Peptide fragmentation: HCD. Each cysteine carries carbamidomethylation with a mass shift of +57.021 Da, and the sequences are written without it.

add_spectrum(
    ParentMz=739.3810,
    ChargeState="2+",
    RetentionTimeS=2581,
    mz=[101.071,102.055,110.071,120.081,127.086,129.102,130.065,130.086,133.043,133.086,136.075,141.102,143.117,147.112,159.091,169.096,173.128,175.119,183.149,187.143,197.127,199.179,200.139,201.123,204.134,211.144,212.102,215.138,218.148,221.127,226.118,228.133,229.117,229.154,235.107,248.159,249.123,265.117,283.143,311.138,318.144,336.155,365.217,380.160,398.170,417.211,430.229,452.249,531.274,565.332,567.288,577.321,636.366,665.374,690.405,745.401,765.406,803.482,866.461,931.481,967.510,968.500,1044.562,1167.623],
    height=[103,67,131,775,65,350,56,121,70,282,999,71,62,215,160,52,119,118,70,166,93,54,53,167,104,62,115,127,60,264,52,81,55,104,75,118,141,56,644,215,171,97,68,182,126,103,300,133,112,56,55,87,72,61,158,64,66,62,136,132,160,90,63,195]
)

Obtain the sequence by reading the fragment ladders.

The neutral mass is 1476.747 Da for the 2+ precursor at m/z 739.3810.

y ladder, read from the C-terminal end, beginning with water plus a proton (19.018):
y1 147.112: +128.094 = K
y2 218.148: +71.036 = A
y3 365.217: +147.069 = F
y4 452.249: +87.032 = S
y5 565.332: +113.083 = L/I
y6 636.366: +71.034 = A
y7 765.406: +129.040 = E
y8 866.461: +101.055 = T
y9 967.510: +101.049 = T
y11 1167.623: +200.113 = a gap (could be L/I + S, or T + V, in either order)
Remainder from the last y ion to MH+: 310.13 = a gap (could be F + Y, in either order)

b fragments, read from the N-terminus, starting with one proton (1.007):
b2 311.138: +310.131 = a gap (could be F + Y, in either order)
b3 398.170: +87.032 = S

Joining the ladders at b 398.170 and y 967.510: 113.08 = L/I

Combined: <gap 310.131>SLTTEALSFAK. These steps give only the mass of each gap. Mass does not tell L from I, so L stands for either.

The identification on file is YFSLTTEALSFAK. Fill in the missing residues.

YF weighs 310.132, for the gap of 310.131.
Peptide mass: 1476.750 Da (calculated).

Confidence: secure, 99%
Ion assignments:
- imm. E, 102.055
- imm. F, 120.081
- y1-H2O, 129.102
- y1-NH3, 130.086
- imm. Y, 136.075
- y1, 147.112
- internal LT-CO, 187.143
- internal LT-H2O, 197.127
- y2-H2O, 200.139
- y2-NH3, 201.123
- internal LT, 215.138
- y2, 218.148
- internal FS, 235.107
- a2, 283.143
- b2, 311.138
- y3, 365.217
- b3-H2O, 380.160
- b3, 398.170
- y4, 452.249
- y5, 565.332
- y6, 636.366
- y7, 765.406
- y8, 866.461
- y9, 967.510
- y11, 1167.623